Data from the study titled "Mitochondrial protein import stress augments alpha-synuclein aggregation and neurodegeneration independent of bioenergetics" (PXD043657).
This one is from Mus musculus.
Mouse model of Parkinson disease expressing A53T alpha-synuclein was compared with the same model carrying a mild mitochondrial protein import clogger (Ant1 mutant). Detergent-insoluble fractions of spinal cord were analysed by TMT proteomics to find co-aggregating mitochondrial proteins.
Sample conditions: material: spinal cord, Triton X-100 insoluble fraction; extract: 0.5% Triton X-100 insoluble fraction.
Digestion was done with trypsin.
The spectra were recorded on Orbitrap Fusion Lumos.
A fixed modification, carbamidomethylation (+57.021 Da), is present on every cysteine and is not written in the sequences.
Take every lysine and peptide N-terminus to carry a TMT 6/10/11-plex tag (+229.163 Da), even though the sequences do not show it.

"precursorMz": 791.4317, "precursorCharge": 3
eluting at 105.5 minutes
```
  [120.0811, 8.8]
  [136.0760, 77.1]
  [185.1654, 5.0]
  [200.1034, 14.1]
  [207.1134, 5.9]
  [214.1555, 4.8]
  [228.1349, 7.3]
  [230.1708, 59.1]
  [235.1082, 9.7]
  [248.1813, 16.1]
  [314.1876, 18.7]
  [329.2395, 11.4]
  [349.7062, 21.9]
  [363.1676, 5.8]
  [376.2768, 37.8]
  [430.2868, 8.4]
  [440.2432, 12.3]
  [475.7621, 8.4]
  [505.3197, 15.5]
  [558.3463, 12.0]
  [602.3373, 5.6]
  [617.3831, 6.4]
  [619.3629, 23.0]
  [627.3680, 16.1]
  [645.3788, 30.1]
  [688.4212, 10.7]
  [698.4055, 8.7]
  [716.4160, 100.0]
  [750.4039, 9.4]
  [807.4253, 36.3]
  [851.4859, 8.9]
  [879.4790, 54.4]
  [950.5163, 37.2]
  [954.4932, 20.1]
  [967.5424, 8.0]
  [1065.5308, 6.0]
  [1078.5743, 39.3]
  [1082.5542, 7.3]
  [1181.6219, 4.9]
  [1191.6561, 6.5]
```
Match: VTQSAYAQIVQFGMNEK
Est. probability: 0.99
Formula: C100[13C]8H172N24[15N]2O31S; Monoisotopic mass: 2371.2612 Da; Explained intensity: 88%; Bonds covered: 16 of 16; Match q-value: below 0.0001; Protein: Mitochondrial inner membrane m-AAA protease component AFG3L2 (Afg3l2, Q8JZQ2); Protein positions: 652-668; Protein's organism: Mus musculus; Precursor neutral mass: 2371.273 Da; Stretches of unproven order: none
Peak assignments:
120.0811	immonium F
136.0760	immonium Y
200.1034	int(AQ)
207.1134	int(AY-CO)
228.1349	int(VQ)
230.1708	intact tag
235.1082	int(AY)
329.2395	b1
363.1676	int(YAQ)
376.2768	y1
430.2868	b2
505.3197	y2
558.3463	b3
602.3373	y3-NH3
617.3831	a4
619.3629	y3
627.3680	b4-H2O
645.3788	b4
688.4212	a5
698.4055	b5-H2O
716.4160	b5
750.4039	y4
807.4253	y5
851.4859	a6
879.4790	b6
950.5163	b7
954.4932	y6
1065.5308	y7-NH3
1078.5743	b8
1082.5542	y7
1181.6219	y8
1191.6561	b9